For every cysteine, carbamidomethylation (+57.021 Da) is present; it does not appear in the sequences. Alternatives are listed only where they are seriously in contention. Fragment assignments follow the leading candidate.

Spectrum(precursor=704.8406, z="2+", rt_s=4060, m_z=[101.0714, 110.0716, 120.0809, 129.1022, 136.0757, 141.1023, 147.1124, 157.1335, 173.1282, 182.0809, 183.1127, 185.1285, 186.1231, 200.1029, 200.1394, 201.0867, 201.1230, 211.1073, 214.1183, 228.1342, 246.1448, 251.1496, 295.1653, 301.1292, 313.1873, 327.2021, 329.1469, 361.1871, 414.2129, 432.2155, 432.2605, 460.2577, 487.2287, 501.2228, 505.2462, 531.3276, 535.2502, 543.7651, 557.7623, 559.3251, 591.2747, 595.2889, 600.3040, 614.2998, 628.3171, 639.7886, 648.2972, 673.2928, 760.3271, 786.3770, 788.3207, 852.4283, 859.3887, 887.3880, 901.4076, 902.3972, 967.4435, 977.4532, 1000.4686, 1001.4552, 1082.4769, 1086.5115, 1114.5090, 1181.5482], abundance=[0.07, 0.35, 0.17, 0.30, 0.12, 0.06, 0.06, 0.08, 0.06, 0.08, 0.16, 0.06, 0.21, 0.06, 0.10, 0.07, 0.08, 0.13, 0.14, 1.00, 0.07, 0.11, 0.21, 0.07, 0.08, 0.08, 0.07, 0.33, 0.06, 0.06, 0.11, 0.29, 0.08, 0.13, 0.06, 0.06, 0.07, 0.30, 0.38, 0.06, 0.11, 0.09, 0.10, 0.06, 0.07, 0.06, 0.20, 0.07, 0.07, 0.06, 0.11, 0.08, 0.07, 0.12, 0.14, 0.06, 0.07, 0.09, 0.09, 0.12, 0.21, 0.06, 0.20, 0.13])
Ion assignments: Imm-H (110.0716), Imm-Y (136.0757), y1 (182.0809), int(NV-28) (186.1231), a2 (200.1394), b2-17 (211.1073), int(NV) (214.1183), b2 (228.1342), int(HI) (251.1496), y2 (295.1653), int(YH) (301.1292), b3 (327.2021), int(NVD) (329.1469), y3-18 (414.2129), b9^2 (557.7623), y9^2 (591.2747), y4 (595.2889), b10^2 (614.2998), y10-17^2 (639.7886), y10^2 (648.2972), y6 (852.4283), y7 (967.4435), b8 (977.4532), y8 (1082.4769), b9 (1114.5090), y9 (1181.5482)
Top candidate: INVDDKEYHIY (prob. 99%)
Mods: none
Chemical formula: C64H93N15O21
Backbone bonds with an ion: 9 of 10
Protein: 10 kDa heat shock protein, mitochondrial (NEMVEDRAFT_v1g178050, A7RHS8)
Position in protein: 80-90
Observed mass: 1407.667 Da

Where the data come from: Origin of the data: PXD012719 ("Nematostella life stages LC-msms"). The sample was sourced from Nematostella vectensis. Digestion: trypsin. How were the spectra acquired? On Q Exactive, using HCD.